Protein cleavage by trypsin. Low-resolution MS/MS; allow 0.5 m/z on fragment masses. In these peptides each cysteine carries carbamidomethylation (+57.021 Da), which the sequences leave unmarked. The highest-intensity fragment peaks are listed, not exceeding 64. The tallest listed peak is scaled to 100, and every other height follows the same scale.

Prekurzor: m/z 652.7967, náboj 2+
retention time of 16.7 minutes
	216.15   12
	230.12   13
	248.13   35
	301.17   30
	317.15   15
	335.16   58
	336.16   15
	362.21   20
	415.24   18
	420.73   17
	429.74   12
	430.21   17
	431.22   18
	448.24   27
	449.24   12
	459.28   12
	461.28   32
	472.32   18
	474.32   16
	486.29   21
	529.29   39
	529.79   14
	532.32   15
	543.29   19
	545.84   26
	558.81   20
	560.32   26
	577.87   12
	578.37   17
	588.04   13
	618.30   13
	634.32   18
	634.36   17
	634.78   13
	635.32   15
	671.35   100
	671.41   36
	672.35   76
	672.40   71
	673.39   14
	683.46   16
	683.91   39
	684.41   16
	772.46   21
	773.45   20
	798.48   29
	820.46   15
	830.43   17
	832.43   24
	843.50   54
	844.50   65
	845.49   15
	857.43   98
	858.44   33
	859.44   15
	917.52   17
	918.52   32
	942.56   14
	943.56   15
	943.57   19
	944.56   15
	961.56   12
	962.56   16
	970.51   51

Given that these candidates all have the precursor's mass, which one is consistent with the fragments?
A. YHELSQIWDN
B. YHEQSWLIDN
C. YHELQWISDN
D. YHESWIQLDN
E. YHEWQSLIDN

Choose C, YHELQWISDN.

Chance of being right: 0.99
Interpreted peaks:
m/z 230.12: y2-H2O
m/z 248.13: y2
m/z 301.17: b2
m/z 317.15: y3-H2O
m/z 335.16: y3
m/z 430.21: b3
m/z 431.22: y4-NH3
m/z 448.24: y4
m/z 529.29: b8(2+)
m/z 543.29: b4
m/z 634.32: y5
m/z 671.35: b5
m/z 857.43: b6
m/z 858.44: b6 M+1
m/z 942.56: a7
m/z 970.51: b7